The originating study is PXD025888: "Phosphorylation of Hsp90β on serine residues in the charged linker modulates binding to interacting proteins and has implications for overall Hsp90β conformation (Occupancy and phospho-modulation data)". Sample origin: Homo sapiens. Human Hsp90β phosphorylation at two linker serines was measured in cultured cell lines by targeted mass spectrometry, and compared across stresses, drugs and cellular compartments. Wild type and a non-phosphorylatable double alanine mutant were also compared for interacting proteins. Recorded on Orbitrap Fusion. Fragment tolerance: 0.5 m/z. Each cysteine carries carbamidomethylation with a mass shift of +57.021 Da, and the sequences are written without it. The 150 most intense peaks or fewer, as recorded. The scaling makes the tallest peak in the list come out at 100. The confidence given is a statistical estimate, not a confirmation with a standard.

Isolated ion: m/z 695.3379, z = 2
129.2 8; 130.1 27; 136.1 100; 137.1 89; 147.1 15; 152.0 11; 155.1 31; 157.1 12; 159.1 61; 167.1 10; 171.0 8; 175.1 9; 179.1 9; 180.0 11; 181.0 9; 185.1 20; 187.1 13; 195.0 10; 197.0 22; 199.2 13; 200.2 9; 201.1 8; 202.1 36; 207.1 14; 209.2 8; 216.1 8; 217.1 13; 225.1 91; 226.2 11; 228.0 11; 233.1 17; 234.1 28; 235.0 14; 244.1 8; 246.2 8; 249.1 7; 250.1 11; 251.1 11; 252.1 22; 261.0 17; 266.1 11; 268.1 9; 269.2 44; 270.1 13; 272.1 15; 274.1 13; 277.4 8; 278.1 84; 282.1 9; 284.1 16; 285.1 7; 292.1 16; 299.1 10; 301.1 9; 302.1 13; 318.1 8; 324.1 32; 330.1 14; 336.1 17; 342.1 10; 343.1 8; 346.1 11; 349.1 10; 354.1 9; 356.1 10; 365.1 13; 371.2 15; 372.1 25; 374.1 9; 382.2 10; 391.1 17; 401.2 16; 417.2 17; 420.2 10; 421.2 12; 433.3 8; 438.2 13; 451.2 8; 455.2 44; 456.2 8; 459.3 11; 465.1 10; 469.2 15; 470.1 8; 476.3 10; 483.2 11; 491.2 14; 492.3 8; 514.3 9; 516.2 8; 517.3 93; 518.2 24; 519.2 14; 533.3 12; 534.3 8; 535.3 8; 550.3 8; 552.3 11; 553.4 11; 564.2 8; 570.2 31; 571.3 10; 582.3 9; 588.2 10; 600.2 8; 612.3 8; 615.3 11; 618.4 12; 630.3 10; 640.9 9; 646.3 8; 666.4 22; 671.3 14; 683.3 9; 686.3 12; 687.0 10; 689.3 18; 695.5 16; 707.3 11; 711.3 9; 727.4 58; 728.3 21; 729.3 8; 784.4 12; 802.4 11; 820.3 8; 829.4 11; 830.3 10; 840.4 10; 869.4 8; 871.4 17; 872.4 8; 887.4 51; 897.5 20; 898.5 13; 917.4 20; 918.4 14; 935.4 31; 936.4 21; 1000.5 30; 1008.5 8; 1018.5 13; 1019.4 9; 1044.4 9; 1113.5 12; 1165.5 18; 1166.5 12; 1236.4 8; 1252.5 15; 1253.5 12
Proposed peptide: HSFFSTIDWNK[+8.0142] (confidence 99%)
Modified residues: a heavy SILAC label on K11
Chemical formula: C59[13C]6H88N14[15N]2O18
Share of listed intensity explained: 29%
Bond coverage: 9 of 10
Protein match: Ribosomal protein S6 kinase alpha-3 (RPS6KA3, P51812)
Organism: Homo sapiens
Observed mass: 1388.661 Da
Order not fixed by the main ion series: H1-S2
Explained peaks: 225.1 [b2], 159.1 [immonium W], 269.2 [y2], 455.2 [y3], 935.4 [b8], 155.1 [y1], 570.2 [y4], 1000.5 [y8-H2O], 372.1 [b3], 197.0 [a2], 252.1 [y2-NH3], 936.4 [b8+i], 917.4 [b8-H2O], 689.3 [b6-H2O], 1165.5 [y9], 871.4 [y7], 519.2 [b4], 918.4 [b8-H2O+i], 491.2 [a4], 207.1 [b2-H2O], 1018.5 [y8], 438.2 [y3-NH3], 686.3 [precursor-H2O^2], 784.4 [y6], 1166.5 [y9+i], 707.3 [b6], 802.4 [b7-H2O], 571.3 [y4+i], 588.2 [b5-H2O], 354.1 [b3-H2O], 683.3 [y5], 1019.4 [y8+i], 456.2 [y3+i], 872.4 [y7+i], 820.3 [b7]